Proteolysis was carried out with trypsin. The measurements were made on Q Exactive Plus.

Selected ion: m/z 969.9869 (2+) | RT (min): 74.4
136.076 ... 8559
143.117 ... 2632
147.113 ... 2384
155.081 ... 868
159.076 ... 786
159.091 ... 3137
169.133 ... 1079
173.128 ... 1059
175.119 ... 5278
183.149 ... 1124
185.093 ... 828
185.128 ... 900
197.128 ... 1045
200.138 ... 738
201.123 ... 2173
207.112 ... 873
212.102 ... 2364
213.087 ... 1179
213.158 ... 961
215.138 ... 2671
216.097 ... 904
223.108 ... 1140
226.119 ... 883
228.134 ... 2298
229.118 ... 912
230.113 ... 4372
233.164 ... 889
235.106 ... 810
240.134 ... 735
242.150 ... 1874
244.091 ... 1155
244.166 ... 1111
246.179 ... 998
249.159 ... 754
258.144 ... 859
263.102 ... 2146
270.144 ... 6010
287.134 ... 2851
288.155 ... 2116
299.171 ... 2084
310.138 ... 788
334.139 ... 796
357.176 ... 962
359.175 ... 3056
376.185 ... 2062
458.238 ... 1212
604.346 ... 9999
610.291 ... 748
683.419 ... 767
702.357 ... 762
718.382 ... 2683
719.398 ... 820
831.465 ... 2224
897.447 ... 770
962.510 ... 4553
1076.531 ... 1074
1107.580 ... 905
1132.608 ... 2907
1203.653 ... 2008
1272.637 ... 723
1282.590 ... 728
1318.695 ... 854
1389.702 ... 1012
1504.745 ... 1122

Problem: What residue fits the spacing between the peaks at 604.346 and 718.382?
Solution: The residue matching the gap of 114.036 is asparagine (N), residue mass 114.043.

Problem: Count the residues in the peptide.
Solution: Length: 18 residues.

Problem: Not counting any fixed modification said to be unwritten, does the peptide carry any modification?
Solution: Modifications to report: none.

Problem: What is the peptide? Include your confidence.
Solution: SSIFDADAGIMLNPNFVK, confident, 99%

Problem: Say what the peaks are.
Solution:
604.346  y5
270.144  b3-H2O
962.510  y8
359.175  internal-MLN
1132.608  y10
718.382  y6
147.113  y1
831.465  y7
288.155  b3
376.185  internal-IFD
1203.653  y11
242.150  internal-AGI
458.238  internal-PNFV
244.091  internal-DAG
1504.745  y14
1389.702  y13
246.179  y2
357.176  internal-DAGI
1318.695  y12
334.139  internal-FDA

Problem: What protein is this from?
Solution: Glyceraldehyde-3-phosphate dehydrogenase (GapC1, Q9M7R4), residues 331 to 348.

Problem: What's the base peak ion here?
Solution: m/z 604.346 is assigned as y5, that is, the last 5 residues (PNFVK), charge 1+.

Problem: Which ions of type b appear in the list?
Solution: b3.